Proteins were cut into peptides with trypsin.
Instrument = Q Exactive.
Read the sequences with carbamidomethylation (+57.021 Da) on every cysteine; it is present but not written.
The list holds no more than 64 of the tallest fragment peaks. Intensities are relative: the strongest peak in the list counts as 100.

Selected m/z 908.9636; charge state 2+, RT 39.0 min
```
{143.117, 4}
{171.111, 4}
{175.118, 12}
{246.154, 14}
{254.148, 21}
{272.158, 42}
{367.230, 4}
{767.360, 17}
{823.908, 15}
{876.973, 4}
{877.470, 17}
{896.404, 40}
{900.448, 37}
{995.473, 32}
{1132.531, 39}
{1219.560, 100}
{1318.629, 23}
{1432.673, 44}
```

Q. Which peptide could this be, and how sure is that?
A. GITINVSHVEYQTEAR
Est. probability: 99%

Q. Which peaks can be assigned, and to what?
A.
m/z 1219.560: y10
m/z 1432.673: y12
m/z 272.158: b3
m/z 896.404: y7
m/z 1132.531: y9
m/z 900.448: prec-NH3++
m/z 995.473: y8
m/z 1318.629: y11
m/z 254.148: b3-H2O
m/z 767.360: y6
m/z 823.908: y14++
m/z 246.154: y2
m/z 175.118: y1
m/z 171.111: b2
m/z 143.117: a2
m/z 367.230: b4-H2O

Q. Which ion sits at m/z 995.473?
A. Ion: y8. m/z: 995.473. Corresponds to the last 8 residues (VEYQTEAR), charge 1+.

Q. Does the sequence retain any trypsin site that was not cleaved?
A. None.